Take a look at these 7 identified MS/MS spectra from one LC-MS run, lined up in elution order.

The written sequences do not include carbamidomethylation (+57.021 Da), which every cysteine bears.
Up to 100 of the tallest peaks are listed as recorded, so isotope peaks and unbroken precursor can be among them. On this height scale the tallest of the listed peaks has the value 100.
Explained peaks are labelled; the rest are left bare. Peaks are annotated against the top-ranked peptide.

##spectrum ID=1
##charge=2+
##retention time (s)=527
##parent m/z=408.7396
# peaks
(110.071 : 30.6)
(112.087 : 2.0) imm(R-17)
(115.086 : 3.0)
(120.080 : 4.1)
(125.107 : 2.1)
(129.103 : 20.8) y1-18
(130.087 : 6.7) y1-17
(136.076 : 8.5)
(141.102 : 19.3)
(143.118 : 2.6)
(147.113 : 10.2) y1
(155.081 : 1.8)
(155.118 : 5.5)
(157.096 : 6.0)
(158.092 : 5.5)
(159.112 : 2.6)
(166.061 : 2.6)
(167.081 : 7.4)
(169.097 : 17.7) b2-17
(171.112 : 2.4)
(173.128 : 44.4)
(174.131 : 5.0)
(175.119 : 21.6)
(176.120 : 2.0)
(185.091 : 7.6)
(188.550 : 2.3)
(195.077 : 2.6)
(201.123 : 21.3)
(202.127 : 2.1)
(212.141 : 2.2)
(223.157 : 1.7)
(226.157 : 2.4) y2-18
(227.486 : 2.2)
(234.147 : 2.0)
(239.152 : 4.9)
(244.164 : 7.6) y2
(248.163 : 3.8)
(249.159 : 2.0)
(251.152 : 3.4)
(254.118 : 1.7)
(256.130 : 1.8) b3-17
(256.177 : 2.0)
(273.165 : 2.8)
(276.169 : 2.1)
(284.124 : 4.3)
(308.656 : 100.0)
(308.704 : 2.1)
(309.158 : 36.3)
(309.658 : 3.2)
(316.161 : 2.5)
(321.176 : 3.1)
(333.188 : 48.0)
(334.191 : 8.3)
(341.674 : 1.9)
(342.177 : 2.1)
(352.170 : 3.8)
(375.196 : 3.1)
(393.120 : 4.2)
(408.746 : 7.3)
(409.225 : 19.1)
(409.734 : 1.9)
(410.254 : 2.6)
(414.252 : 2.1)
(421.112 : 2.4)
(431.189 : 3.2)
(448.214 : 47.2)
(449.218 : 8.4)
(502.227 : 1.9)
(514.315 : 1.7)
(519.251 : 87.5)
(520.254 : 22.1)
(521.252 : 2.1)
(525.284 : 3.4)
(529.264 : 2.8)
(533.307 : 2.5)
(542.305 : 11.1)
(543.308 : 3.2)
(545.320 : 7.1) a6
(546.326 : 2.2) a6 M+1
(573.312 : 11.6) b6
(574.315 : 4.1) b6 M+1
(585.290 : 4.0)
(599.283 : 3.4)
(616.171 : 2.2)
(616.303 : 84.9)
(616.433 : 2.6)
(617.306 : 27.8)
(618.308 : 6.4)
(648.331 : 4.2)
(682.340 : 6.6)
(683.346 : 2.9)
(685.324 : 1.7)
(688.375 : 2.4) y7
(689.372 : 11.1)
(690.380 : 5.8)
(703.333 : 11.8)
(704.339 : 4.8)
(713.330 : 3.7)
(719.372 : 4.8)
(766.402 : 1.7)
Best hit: KGSRGSPK
Probability: 0.90
Matched intensity: 10% | Bond coverage: 3 of 7

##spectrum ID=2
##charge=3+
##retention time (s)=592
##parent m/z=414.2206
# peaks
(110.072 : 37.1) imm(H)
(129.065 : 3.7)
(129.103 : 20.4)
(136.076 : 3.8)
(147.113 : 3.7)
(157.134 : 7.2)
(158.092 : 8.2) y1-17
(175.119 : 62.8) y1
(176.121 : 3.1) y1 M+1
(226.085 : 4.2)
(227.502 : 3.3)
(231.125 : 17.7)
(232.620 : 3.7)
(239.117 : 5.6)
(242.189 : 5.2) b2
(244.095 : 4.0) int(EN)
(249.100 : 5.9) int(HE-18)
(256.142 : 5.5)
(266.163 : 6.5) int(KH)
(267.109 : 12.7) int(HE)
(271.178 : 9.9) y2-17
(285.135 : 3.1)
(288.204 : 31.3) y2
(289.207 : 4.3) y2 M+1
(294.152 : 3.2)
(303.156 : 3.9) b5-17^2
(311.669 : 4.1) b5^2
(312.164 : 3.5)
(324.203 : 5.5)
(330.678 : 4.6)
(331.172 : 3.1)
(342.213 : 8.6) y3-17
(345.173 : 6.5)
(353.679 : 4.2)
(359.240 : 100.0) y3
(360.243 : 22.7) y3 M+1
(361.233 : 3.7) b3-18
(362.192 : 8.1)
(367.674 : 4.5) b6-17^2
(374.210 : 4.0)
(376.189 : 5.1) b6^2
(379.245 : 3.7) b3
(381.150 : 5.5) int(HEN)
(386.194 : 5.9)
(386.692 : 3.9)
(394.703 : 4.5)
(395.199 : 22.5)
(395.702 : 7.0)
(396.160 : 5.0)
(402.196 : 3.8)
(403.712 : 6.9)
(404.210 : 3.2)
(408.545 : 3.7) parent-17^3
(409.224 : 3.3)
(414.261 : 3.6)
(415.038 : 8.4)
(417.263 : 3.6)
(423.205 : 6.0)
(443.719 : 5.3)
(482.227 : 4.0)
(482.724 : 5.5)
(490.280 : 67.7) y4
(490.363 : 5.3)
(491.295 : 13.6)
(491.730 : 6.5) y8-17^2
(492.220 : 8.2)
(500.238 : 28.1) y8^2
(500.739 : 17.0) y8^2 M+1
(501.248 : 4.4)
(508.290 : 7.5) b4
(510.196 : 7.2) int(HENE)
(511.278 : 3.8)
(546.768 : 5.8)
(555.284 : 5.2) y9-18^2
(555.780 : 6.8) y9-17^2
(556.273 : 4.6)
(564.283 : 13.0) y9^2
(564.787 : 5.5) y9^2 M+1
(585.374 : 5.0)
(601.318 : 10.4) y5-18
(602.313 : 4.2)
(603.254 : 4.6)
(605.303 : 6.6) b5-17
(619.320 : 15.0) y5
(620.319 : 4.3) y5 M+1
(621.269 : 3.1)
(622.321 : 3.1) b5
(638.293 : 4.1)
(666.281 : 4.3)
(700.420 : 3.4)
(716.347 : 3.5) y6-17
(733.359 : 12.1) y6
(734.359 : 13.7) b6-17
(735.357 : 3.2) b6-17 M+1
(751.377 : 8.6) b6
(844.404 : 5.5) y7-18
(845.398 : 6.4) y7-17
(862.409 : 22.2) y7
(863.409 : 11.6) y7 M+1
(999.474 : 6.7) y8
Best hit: LKHENEMALR
Probability: 0.99
Matched intensity: 68% | Bond coverage: 9 of 9

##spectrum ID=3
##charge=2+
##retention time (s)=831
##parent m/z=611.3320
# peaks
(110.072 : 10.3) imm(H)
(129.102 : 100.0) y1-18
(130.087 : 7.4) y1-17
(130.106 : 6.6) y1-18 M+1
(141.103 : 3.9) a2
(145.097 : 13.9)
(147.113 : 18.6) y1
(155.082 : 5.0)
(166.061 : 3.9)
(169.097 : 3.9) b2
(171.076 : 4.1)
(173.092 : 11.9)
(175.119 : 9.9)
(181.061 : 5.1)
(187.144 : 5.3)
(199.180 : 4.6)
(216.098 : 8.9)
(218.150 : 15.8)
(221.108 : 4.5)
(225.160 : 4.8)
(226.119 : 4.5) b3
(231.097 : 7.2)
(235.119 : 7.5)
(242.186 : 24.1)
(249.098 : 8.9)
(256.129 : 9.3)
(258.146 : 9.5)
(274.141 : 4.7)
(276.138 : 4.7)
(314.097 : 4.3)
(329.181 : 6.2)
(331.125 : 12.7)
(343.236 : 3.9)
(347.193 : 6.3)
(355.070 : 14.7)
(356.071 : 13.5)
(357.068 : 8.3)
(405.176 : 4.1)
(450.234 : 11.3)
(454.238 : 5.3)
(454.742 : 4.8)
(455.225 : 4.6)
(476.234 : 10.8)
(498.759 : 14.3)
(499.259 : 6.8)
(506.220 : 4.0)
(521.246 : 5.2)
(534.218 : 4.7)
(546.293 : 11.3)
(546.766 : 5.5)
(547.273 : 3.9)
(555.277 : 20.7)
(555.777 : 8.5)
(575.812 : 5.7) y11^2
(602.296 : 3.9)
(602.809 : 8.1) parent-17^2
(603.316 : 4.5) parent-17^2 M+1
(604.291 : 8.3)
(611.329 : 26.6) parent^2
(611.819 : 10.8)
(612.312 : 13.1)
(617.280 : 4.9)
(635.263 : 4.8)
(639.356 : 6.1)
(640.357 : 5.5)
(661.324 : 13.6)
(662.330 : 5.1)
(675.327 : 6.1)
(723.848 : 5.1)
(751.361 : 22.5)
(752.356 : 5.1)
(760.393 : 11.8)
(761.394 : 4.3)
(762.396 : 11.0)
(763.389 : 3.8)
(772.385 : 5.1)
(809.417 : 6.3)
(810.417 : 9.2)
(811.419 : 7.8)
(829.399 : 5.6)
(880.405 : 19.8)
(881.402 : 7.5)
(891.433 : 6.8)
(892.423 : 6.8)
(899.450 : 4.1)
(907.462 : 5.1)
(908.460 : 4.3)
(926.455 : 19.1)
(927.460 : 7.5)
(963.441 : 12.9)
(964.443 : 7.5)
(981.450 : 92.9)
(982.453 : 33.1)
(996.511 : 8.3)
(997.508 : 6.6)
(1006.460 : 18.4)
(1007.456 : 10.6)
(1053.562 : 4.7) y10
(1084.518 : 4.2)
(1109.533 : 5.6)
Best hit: APGTEAAHVQLK
Probability: 0.90
Matched intensity: 20% | Bond coverage: 4 of 11
Probably co-isolated: LKTEFQEEAK/2 at m/z 611.82, with y2 218.150, b2 242.186, b3 343.236, y3 347.193, y4 476.234, y5 604.291, y6 751.361, y7 880.405, y8 981.450

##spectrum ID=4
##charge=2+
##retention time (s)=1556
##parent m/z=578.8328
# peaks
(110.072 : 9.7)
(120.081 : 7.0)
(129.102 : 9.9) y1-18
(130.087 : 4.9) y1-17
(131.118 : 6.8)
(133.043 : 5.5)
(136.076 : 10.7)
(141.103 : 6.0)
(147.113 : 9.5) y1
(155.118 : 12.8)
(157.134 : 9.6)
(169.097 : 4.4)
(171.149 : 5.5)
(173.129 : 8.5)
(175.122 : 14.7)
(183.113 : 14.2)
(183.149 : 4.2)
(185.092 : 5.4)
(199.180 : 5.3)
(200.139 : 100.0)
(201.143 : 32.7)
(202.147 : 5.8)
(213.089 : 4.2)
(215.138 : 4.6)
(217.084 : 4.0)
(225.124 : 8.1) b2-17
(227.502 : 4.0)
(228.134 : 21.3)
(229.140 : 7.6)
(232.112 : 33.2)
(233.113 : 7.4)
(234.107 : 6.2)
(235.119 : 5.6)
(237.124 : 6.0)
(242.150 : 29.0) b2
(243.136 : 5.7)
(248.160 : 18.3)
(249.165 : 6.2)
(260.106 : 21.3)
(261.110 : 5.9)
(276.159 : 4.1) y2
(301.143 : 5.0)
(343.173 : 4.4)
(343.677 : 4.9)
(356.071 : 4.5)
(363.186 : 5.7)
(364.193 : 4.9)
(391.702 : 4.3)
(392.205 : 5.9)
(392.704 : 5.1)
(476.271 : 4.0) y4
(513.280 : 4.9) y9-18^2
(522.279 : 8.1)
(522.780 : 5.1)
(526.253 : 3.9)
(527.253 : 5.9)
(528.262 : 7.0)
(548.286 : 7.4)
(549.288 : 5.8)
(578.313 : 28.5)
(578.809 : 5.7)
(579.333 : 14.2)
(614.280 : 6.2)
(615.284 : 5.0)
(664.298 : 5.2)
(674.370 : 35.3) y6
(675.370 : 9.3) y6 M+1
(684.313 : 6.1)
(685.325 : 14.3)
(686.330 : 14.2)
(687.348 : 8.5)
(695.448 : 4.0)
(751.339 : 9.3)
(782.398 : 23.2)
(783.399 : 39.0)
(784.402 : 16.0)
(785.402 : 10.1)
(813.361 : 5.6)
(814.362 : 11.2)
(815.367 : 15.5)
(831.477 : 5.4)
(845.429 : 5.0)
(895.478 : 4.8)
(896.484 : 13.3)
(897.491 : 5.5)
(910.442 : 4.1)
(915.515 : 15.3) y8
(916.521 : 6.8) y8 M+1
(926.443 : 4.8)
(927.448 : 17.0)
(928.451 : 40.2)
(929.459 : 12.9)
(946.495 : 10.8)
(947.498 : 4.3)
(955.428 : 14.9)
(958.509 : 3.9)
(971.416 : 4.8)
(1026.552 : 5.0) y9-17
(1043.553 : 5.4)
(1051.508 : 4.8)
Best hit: IQLQPTSIEK
Probability: 0.90
Matched intensity: 14% | Bond coverage: 5 of 9

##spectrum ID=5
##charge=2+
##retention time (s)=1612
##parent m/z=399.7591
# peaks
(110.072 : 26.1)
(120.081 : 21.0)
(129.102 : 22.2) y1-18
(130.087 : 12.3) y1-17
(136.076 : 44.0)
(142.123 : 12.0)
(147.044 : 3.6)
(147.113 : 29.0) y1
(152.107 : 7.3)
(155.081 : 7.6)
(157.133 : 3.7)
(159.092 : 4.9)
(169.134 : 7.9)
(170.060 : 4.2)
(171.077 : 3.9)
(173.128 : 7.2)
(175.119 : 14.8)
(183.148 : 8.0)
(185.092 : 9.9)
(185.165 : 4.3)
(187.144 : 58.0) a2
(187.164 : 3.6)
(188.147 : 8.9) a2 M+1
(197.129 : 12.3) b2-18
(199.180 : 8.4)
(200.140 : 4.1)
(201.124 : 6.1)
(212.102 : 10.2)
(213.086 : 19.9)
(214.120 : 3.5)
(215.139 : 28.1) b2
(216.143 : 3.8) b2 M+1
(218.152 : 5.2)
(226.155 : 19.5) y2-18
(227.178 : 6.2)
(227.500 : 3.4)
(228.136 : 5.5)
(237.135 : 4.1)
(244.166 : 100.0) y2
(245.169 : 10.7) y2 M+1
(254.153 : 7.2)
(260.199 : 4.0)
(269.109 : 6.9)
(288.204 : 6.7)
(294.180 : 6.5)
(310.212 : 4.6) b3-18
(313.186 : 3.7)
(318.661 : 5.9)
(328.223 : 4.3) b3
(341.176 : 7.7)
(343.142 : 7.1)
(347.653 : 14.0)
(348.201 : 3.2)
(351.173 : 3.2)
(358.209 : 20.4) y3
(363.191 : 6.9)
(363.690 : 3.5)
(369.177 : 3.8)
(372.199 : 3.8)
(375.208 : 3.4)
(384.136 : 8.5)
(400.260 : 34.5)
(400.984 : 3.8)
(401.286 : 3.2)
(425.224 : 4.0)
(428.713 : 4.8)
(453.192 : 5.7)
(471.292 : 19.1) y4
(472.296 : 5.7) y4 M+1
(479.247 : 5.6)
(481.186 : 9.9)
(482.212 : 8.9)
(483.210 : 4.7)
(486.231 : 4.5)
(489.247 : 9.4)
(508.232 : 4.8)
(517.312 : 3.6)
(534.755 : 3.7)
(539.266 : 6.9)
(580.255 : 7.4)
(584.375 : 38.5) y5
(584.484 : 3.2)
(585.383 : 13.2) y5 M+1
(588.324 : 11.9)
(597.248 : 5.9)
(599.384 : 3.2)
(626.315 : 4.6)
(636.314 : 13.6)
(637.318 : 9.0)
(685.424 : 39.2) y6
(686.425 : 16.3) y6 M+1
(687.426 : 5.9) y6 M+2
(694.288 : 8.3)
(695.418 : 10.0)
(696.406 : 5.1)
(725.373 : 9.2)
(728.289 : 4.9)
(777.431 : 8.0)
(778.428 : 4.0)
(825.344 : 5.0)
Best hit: LTLLNPK
Probability: 0.99
Matched intensity: 44% | Bond coverage: 6 of 6
Probably co-isolated: MPDMHVNMPK/3 at m/z 400.52, with y3 375.208, y4 489.247, y6 725.373, b7 825.344

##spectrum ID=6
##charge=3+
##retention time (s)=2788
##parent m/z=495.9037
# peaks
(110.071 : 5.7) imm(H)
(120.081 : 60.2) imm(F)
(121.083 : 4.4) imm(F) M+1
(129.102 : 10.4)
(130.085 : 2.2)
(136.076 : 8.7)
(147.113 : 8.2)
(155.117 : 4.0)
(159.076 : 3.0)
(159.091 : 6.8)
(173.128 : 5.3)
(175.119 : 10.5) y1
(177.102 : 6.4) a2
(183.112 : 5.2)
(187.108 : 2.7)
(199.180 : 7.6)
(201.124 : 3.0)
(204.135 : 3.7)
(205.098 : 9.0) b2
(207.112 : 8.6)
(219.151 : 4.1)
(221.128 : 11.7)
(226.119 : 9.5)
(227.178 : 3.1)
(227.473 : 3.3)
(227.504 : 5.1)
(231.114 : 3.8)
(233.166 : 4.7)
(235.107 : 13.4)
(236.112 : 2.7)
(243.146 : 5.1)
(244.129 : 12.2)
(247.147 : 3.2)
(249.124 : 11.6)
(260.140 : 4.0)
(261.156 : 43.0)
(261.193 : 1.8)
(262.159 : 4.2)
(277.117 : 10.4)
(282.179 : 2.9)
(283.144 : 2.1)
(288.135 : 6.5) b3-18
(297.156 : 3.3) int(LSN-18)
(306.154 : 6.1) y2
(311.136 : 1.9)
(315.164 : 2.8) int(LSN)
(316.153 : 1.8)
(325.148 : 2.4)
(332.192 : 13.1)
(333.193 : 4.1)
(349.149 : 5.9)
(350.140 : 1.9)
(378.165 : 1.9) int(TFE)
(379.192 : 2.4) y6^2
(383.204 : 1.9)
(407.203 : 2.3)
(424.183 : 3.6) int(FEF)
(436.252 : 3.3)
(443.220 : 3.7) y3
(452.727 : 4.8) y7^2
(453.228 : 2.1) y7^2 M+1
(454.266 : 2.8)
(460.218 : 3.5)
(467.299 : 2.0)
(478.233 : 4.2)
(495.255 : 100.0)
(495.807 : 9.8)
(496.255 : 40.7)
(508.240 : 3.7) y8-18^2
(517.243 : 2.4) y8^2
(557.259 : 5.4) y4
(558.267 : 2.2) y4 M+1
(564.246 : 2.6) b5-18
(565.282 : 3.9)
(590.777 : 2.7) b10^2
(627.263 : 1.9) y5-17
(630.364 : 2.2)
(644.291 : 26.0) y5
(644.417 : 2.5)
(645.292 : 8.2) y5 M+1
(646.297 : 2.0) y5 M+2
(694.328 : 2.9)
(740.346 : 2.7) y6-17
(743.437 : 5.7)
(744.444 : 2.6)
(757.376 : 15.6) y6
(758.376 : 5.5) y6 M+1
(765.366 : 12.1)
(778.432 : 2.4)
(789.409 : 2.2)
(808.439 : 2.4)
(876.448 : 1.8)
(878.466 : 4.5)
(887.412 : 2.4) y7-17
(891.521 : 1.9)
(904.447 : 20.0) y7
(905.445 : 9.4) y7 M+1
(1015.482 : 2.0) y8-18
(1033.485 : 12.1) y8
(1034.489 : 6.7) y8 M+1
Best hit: FGTFEFLSNHMR
Probability: 0.99
Matched intensity: 35% | Bond coverage: 9 of 11

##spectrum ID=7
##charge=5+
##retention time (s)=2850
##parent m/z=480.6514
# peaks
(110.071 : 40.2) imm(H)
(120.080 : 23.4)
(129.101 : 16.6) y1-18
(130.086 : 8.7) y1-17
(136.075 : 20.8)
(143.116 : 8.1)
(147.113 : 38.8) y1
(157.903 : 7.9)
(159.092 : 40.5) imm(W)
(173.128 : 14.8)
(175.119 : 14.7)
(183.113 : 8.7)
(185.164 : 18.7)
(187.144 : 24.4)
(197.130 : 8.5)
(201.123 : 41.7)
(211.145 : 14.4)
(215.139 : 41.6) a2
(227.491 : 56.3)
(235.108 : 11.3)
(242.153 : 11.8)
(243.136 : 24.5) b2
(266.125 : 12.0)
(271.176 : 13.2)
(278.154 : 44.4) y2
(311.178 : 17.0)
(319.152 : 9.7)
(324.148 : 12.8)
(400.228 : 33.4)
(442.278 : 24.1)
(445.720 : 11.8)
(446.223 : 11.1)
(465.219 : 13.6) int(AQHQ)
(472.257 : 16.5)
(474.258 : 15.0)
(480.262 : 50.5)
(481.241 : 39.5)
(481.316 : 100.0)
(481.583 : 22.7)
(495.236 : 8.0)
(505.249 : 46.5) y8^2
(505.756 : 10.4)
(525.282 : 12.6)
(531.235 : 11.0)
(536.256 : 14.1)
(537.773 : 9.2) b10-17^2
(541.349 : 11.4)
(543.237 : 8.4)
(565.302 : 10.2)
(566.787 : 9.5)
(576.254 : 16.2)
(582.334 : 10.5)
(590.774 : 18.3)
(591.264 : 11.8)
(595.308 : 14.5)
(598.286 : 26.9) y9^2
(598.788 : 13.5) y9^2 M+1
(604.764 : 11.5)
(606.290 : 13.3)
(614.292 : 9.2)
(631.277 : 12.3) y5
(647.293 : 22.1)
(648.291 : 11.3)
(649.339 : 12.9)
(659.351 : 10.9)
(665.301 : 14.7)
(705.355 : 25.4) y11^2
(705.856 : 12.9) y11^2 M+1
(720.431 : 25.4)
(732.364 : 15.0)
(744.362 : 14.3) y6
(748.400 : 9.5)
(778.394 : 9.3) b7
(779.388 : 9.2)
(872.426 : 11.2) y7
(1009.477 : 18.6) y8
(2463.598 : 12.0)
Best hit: LEAQHQALVTLWHQLHTDMK
Probability: 0.99
Matched intensity: 32% | Bond coverage: 10 of 19

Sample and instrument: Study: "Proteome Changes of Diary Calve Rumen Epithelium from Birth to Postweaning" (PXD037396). The sample was sourced from Bos taurus. Recorded for this sample: strain: Holstein; material: rumen epithelium. The protein sample was treated with trypsin for digestion. The fragmentation method was HCD, and the measurements were made on Q Exactive HF.